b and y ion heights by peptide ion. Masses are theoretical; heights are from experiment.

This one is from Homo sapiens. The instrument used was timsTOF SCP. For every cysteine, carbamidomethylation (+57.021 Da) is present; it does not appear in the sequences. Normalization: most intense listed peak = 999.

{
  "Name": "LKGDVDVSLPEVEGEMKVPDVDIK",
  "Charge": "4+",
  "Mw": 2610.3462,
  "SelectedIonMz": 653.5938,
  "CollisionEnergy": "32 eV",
  "mz": [260.197, 314.669, 407.719, 414.235, 474.292, 513.303, 615.824, 628.330, 680.345, 686.372, 727.398, 729.879, 785.440, 794.400, 814.430, 842.927, 913.535, 927.515, 942.985, 1044.576, 1173.618],
  "intensity": [281, 241, 465, 224, 351, 449, 424, 571, 440, 999, 285, 575, 334, 359, 375, 355, 457, 314, 314, 155, 163],
  "assignment": ["y2", "b6^2", "b8^2", "b4", "y4", "b5", "y11^2", "b6", "y12^2", "y6", "b7", "y13^2", "y7", "y14^2", "b8", "y15^2", "y8", "b9", "y17^2", "y9", "y10"]
}

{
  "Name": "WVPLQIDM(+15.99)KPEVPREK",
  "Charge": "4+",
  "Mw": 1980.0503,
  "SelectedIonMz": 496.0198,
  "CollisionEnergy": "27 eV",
  "mz": [286.155, 427.740, 491.788, 529.309, 743.390, 757.420, 799.932, 854.473, 982.568],
  "intensity": [999, 838, 749, 397, 933, 500, 485, 691, 140],
  "assignment": ["b2", "y7^2", "y8^2", "y4", "y12^2", "y6", "y13^2", "y7", "y8"]
}

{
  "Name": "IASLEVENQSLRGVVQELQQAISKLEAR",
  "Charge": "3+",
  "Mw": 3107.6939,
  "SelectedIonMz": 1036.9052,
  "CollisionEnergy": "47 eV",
  "mz": [488.283, 508.298, 514.287, 616.378, 703.410, 742.398, 884.999, 983.534, 1015.589, 1184.159],
  "intensity": [708, 958, 633, 441, 508, 516, 866, 999, 450, 766],
  "assignment": ["y4", "y9^2", "b5", "y5", "y6", "b7", "y16^2", "b18^2", "y9", "y21^2"]
}